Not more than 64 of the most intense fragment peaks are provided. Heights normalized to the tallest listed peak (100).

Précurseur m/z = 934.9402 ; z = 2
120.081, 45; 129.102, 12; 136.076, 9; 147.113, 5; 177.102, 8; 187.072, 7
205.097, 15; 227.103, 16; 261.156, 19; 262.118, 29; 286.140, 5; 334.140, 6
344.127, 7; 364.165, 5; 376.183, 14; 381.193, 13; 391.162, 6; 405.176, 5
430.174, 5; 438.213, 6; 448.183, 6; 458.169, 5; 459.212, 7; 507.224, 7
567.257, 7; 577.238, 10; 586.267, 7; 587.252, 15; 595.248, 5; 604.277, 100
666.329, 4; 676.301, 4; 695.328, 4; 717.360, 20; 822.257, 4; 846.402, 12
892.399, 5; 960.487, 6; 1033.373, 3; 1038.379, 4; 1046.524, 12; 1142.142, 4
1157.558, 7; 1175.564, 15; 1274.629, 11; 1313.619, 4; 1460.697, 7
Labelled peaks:
y1	147.11
y2	261.16
y3	376.18
y4	507.22
y5	604.28
y6	717.36
y7	846.40
y9	1046.52
y10	1175.56
y11	1274.63
y13	1460.70
b2	205.10
b3	262.12
b6	595.25
y1-H2O	129.10
y5-H2O	586.27
y5-NH3	587.25
y10-H2O	1157.56
b6-H2O	577.24
a2	177.10
a6	567.26
int. GE	187.07
int. GEV	286.14
int. FGE	334.14
int. PMD	344.13
int. GFGE	391.16
int. PMDN	458.17
int. ESIE	459.21
imm(F)	120.08
Possible identities: {"FGGFGEVESIELPMDNK": 0.99}
Chemical formula: C83H125N19O28S
Calculated mass: 1867.8662 Da
Precursor error: -0.2 ppm
Explained intensity: 80%
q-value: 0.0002
Protein match: Heterogeneous nuclear ribonucleoprotein D0 (HNRNPD, Q14103)
Precursor neutral mass: 1867.866 Da

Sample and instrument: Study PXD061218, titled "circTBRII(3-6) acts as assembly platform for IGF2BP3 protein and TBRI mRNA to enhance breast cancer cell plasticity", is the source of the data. The biological material was derived from Homo sapiens. Recorded for this sample: strain: MDA-MB-231; material: cell lysate; extract: RNA pull-down with biotinylated antisense probe, on-bead tryptic digest. Proteins were proteolysed with trypsin. The instrument in this experiment was Orbitrap Exploris 480; ions were fragmented by HCD.